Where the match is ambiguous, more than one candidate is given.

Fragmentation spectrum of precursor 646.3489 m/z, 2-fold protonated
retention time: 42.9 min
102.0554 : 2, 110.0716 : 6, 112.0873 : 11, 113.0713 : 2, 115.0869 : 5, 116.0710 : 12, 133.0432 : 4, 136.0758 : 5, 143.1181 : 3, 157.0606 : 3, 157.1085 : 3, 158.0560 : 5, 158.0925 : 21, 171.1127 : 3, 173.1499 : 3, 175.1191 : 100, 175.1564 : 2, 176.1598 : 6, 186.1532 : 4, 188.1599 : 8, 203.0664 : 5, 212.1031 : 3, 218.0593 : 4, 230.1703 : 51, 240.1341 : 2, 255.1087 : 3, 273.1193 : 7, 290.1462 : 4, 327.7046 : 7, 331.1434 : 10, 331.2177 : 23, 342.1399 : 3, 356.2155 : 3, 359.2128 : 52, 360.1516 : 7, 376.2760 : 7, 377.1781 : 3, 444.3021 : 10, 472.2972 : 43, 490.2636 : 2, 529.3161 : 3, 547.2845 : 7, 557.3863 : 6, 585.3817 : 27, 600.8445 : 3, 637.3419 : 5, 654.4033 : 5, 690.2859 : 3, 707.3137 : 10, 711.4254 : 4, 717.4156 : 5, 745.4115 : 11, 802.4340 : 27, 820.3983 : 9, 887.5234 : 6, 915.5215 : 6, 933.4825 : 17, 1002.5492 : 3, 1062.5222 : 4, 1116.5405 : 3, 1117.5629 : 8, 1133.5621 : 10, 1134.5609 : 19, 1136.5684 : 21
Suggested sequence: (tmt)-ELLC(cam)GLSDR
Assignment confidence: almost certain
Modified residues: a TMT 6/10/11-plex tag on the N-terminus and carbamidomethylation on C4; Formula: C51[13C]4H95N14[15N]O18S; Monoisotopic mass: 1290.6805 Da; Backbone bonds with an ion: 8 of 8; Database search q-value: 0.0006; Protein match: Striated muscle-specific serine/threonine-protein kinase (Speg, Q62407); Species: Mus musculus; Precursor neutral mass: 1290.683 Da; Order taken from the database: none
Peak annotations: 175.1191 = y1, 359.2128 = b1, 230.1703 = intact tag, 472.2972 = b2, 585.3817 = b3, 802.4340 = b5, 331.2177 = a1, 158.0925 = y1-NH3, 933.4825 = y8, 745.4115 = b4, 112.0873 = imm R-NH3, 444.3021 = a2, 331.1434 = int. LC(cam)G, 707.3137 = y6, 820.3983 = y7, 547.2845 = y5, 273.1193 = y2-NH3, 360.1516 = y3-NH3, 887.5234 = a6, 557.3863 = a3, 915.5215 = b6, 717.4156 = a4, 637.3419 = prec-H2O^2, 203.0664 = int. SD, 218.0593 = int. C(cam)G, 133.0432 = imm C(cam), 290.1462 = y2, 690.2859 = y6-NH3, 1002.5492 = b7, 157.1085 = y1-H2O, 171.1127 = int. GL, 143.1181 = int. GL-CO, 377.1781 = y3, 490.2636 = y4, 102.0554 = imm E

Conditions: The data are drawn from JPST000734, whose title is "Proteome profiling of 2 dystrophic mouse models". The material is from Mus musculus. Recorded for this sample: strain: C57BL/6 background; material: tibialis anterior muscle; health: mixed: healthy and Duchenne muscular dystrophy models; time: 80 weeks of age; multiplexed genotypes: wild type, mdx, mdx52 (3 mice each); fraction: IEF fraction 34. Peptides were produced with trypsin as the protease. Data were collected with HCD fragmentation on Q Exactive.